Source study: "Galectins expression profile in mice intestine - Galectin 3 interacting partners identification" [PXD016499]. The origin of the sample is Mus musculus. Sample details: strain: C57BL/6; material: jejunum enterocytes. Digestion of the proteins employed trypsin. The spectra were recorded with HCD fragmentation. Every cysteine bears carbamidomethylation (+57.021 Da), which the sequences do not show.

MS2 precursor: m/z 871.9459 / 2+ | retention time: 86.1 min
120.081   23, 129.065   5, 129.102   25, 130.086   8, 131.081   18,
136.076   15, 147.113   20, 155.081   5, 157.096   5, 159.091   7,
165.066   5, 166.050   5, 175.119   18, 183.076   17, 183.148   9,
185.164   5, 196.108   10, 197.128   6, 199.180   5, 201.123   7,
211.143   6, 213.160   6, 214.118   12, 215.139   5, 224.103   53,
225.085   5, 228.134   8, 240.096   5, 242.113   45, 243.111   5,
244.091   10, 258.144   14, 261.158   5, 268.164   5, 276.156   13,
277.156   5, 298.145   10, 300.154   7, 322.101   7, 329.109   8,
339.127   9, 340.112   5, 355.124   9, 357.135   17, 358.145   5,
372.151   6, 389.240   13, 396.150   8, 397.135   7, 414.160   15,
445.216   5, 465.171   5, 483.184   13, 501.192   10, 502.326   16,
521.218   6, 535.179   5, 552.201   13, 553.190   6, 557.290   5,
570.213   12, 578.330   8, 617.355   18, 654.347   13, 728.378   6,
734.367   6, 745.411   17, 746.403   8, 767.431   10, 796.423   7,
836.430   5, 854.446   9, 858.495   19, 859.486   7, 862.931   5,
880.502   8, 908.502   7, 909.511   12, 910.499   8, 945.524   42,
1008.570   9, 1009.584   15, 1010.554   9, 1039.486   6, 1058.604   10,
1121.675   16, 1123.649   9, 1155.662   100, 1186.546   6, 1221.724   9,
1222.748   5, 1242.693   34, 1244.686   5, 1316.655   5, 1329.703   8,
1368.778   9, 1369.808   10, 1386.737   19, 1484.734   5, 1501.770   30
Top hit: none found